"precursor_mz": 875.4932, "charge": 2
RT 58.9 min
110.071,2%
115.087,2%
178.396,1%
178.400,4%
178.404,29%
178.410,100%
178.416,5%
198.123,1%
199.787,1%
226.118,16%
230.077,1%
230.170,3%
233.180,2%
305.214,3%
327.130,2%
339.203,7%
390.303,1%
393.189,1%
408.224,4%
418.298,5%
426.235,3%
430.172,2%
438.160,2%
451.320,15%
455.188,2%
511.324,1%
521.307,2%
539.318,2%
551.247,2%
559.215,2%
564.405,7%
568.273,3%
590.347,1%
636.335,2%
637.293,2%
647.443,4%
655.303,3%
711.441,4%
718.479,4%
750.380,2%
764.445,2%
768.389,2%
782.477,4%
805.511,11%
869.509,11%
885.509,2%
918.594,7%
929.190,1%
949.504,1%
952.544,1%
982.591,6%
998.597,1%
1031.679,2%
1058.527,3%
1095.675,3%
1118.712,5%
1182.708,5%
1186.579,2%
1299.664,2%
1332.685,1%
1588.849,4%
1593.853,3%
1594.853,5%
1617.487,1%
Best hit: NDPQLSLISAM[Oxidation]IK[TMTpro] [very high, 99%]
Mods: oxidation on M11 and a TMTpro tag on K13
Share of listed intensity explained: 38%
Protein match: Signal transducing adapter molecule 1 (STAM, Q92783)
Organism: Homo sapiens
Precursor neutral mass: 1748.972 Da
Ion assignments:
230.077: b2
305.214: tag ion
327.130: b3
339.203: internal PQL
426.235: internal PQLS
438.160: b4-NH3
451.320: y1
455.188: b4
539.318: internal PQLSL
551.247: b5-NH3
564.405: y2
568.273: b5
637.293: b6-H2O
647.443: y3-CH4SO
655.303: b6
711.441: y3
718.479: y4-CH4SO
750.380: b7-H2O
768.389: b7
782.477: y4
805.511: y5-CH4SO
869.509: y5
918.594: y6-CH4SO
982.591: y6
1031.679: y7-CH4SO
1095.675: y7
1118.712: y8-CH4SO
1182.708: y8
1186.579: b11
1299.664: b12

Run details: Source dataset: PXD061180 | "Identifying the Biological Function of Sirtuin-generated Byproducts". The sample under study is from Homo sapiens. Sample details: strain: HCT116; material: cell lysate; extract: soluble fraction after 48-58 °C heat gradient; multiplexed treatments: water control, O-acetyl-ADP-ribose, ADP-ribose, nicotinamide, NAD, AMP (1 mM each). The enzyme used for digestion was trypsin. MS2 spectra: HCD, acquired on Orbitrap Fusion Lumos.